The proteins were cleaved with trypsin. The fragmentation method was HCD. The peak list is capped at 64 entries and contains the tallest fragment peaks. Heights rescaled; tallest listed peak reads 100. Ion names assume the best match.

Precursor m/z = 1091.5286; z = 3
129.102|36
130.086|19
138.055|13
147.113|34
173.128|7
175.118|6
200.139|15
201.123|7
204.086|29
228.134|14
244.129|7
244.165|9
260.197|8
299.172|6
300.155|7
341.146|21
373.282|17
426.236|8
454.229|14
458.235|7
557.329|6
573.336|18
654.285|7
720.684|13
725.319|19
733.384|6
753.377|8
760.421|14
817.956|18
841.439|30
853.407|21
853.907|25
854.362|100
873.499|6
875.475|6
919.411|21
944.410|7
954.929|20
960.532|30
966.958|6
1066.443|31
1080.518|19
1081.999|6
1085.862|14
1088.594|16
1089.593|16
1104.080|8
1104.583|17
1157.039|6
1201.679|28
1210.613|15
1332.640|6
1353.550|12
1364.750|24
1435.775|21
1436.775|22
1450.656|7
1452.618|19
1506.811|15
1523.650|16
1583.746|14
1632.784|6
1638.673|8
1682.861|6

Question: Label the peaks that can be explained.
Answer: y1-H2O+ at 129.102, y1-NH3+ at 130.086, y1+ at 147.113, internal-SL-CO at 173.128, internal-KA at 200.139, internal-SL at 201.123, internal-LN at 228.134, internal-DK at 244.129, y2+ at 260.197, internal-EVA at 300.155, y3+ at 373.282, b5+ at 654.285, b6+ at 725.319, y7+ at 760.421, y15++ at 817.956, b7+ at 854.362, y8+ at 873.499, y16++ at 875.475, b17++ at 919.411, b18++ at 954.929, y9+ at 960.532, b9+ at 1066.443, precursor-NH3+++ at 1085.862, y10+ at 1088.594, y10+ iso1 at 1089.593, y21++ at 1104.080, y21++ iso1 at 1104.583, b21++ at 1157.039, y11+ at 1201.679, b12+ at 1353.550, y12+ at 1364.750, y13+ at 1435.775, y13+ iso1 at 1436.775, b27++ at 1450.656, b13+ at 1452.618, y14+ at 1506.811, b14+ at 1523.650, b15+ at 1638.673

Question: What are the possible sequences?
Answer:
- [-17.0265]-QREEQAEPDGTEVADKAAYLQSLNSADLLK - very likely, 90%

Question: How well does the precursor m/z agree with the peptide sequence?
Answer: Theoretical m/z 1091.5354; mass error -6.3 ppm.

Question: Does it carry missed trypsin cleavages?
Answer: Cleavage was missed after R2 and K16, for a total of 2.

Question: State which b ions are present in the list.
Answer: b5, b6, b7, b9, b12, b13, b14, b15, b17, b18, b21 and b27.

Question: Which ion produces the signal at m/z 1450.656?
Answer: Ion: b27++. m/z: 1450.656. Corresponds to the first 27 residues (QREEQAEPDGTEVADKAAYLQSLNSAD), charge 2+.